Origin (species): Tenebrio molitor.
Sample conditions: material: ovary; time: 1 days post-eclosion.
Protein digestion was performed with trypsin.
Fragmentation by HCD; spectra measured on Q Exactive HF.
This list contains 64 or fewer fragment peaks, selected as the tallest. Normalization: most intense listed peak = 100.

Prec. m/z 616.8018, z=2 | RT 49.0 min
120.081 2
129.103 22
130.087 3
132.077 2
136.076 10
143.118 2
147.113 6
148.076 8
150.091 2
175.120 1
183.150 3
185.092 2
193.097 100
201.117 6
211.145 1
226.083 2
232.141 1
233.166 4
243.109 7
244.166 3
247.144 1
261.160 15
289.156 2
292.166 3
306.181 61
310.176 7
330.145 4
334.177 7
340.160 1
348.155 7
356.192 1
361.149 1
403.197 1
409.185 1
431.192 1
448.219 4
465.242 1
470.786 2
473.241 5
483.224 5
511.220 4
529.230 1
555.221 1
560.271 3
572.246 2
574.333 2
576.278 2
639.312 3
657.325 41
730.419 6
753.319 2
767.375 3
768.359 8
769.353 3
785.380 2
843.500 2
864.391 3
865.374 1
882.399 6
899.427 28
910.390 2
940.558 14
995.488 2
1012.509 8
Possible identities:
1. (cam)-YINQPSYYK: 85%
Modified residues: carbamidomethylation on the N-terminus; Explained intensity: 77%; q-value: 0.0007; Measured neutral mass: 1231.589 Da; Order taken from the database: none
Ions assigned: 193.097 a1 | 306.181 a2 | 657.325 y5 | 899.427 y7 | 129.103 y1-H2O | 136.076 Imm-Y | 768.359 y6-NH3 | 1012.509 y8 | 243.109 internal-NQ | 348.155 internal-PSY | 334.177 b2 | 310.176 y2 | 147.113 y1 | 882.399 y7-NH3 | 473.241 y3 | 330.145 internal-PSY-H2O | 511.220 internal-PSYY | 448.219 b3 | 560.271 y4 | 767.375 y6-H2O | 130.087 y1-NH3 | 292.166 y2-H2O | 639.312 y5-H2O | 576.278 b4 | 185.092 internal-PS | 785.380 y6 | 995.488 y8-NH3 | 356.192 internal-INQ | 431.192 b3-NH3 | 340.160 internal-NQP